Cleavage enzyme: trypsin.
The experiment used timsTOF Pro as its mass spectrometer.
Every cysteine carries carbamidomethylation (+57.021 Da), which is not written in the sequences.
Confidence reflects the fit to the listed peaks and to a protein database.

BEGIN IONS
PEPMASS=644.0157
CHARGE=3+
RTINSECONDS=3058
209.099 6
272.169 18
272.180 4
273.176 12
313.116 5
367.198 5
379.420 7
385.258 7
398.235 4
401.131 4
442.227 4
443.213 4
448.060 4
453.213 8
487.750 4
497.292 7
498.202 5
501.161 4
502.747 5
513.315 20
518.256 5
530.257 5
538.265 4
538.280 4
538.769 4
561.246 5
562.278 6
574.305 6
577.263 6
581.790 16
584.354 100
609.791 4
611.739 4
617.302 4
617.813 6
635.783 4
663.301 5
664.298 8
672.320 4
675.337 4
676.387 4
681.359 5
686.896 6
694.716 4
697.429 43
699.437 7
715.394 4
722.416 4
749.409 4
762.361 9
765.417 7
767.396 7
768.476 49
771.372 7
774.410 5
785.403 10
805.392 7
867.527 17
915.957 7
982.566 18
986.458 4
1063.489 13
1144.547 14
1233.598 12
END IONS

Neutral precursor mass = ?
It is 1929.025 Da, since (m/z − 1.00728) × 3 gives that value.

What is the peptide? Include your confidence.
1) SALESPSLYDVAIAQLPR	high, 99%

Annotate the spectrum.
584.35 is y5; 768.48 is y7; 697.43 is y6; 513.32 is y4; 982.57 is y9; 272.17 is y2; 867.53 is y8; 1144.55 is b11-H2O; 1063.49 is b10; 1233.60 is b12; 785.40 is b8; 385.26 is y3; 767.40 is b8-H2O; 765.42 is y14++; 675.34 is int. PSLYDV; 672.32 is b7

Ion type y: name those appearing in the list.
y2, y3, y4, y5, y6, y7, y8, y9 and y14.

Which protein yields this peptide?
Tryptophan 2,3-dioxygenase (kynA, Q9A4E8), residues 142 to 159.